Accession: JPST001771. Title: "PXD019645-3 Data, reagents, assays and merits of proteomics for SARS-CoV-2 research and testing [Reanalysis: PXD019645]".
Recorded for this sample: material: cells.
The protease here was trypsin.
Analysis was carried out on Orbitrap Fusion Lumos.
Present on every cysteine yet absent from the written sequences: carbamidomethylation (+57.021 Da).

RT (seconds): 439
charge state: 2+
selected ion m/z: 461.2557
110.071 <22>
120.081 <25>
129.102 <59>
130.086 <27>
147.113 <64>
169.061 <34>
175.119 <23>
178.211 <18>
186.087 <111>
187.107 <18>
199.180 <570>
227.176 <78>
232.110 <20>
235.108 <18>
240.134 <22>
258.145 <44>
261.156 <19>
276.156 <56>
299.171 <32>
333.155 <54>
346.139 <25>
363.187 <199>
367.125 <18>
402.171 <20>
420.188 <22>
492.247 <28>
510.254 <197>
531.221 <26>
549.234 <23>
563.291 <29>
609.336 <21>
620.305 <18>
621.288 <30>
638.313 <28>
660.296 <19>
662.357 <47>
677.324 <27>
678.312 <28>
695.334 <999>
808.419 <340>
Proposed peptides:
* LLGQFSEK [0.99]
PTMs: none | Chemical formula: C42H68N10O13 | Monoisotopic mass: 920.4967 Da | Mass error: +0.1 ppm | Explained intensity: 88% | Bonds covered: 7 of 7 | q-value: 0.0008 | Neutral mass: 920.497 Da | Residues the ladder does not order: none
Explained peaks: y1 at 147.113, y2 at 276.156, y3 at 363.187, y4 at 510.254, y5 at 638.313, y6 at 695.334, y7 at 808.419, b2 at 227.176, y1-H2O at 129.102, y1-NH3 at 130.086, y2-H2O at 258.145, y4-H2O at 492.247, y5-H2O at 620.305, y5-NH3 at 621.288, y6-H2O at 677.324, y6-NH3 at 678.312, a2 at 199.180, int(GQ) at 186.087, int(FS) at 235.108, int(LGQ) at 299.171, int(GQF) at 333.155, int(GQFS) at 420.188, F immonium at 120.081